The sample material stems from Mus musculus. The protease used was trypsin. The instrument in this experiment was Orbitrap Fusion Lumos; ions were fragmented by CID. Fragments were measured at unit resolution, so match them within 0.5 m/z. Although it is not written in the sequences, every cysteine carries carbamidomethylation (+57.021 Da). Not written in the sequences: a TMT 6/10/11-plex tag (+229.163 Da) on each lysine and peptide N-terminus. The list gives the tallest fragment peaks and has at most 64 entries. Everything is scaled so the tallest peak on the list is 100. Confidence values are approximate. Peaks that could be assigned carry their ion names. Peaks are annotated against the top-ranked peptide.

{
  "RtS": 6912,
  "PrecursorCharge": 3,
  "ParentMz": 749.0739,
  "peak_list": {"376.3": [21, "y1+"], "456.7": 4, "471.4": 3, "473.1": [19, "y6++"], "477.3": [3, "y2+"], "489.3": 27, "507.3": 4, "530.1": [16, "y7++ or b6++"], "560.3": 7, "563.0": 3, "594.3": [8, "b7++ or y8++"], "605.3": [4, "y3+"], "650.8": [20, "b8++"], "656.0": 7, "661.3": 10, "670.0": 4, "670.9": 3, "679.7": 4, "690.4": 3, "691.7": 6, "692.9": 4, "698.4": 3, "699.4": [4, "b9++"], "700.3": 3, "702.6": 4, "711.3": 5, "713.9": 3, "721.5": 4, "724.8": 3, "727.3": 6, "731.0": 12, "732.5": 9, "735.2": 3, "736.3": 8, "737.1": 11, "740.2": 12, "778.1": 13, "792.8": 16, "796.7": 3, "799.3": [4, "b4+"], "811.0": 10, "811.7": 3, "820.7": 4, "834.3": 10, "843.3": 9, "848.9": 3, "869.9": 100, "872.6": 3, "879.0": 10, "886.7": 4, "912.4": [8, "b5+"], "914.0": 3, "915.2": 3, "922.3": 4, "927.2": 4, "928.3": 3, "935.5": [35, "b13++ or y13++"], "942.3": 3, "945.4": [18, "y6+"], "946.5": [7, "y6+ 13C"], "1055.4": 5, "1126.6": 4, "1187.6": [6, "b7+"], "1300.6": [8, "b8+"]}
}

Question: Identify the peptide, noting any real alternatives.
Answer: FYMQIFQLPNEQTK [confident]

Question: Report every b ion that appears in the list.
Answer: b4, b5, b7, b8 and b9.

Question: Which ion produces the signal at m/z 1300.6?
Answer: m/z 1300.6 is b8+: the first 8 residues (FYMQIFQL), charge 1+.

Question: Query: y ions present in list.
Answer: y1, y2, y3 and y6.

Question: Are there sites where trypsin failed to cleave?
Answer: The peptide contains none.